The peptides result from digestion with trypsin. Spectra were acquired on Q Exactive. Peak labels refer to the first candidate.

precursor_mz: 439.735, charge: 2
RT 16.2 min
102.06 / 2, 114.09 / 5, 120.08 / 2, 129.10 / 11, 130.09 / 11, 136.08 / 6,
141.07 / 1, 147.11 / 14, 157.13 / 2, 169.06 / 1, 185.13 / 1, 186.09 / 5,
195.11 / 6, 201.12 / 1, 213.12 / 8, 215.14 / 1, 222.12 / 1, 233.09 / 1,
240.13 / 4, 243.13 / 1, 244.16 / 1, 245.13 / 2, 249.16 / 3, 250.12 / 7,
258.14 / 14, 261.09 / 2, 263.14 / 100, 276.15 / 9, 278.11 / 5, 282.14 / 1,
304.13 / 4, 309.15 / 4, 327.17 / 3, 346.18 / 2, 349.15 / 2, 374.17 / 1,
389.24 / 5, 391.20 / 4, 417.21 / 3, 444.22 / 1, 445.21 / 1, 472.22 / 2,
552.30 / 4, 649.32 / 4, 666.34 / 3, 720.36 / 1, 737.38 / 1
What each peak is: y1 147.11, y2 276.15, y3 389.24, y4 552.30, y5 666.34, y6 737.38, b2 213.12, b3 327.17, y1-18 129.10, y1-17 130.09, y2-18 258.14, y5-17 649.32, y6-17 720.36, b2-18 195.11, b3-18 309.15, b4-18 472.22, a1 114.09, a2 185.13, internal-ANY 349.15, internal-NYL 391.20, immonium E 102.06, immonium Y 136.08
ID: (fo)-LANYLEK
Estimated confidence: very likely
Modified residues: formylation on the N-terminus
Formula: C40H63N9O13
Theoretical neutral mass: 877.4545 Da
Intensity explained: 44%
Bond coverage: 6 of 6
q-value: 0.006
Neutral mass: 877.455 Da
Order not fixed by the main ion series: none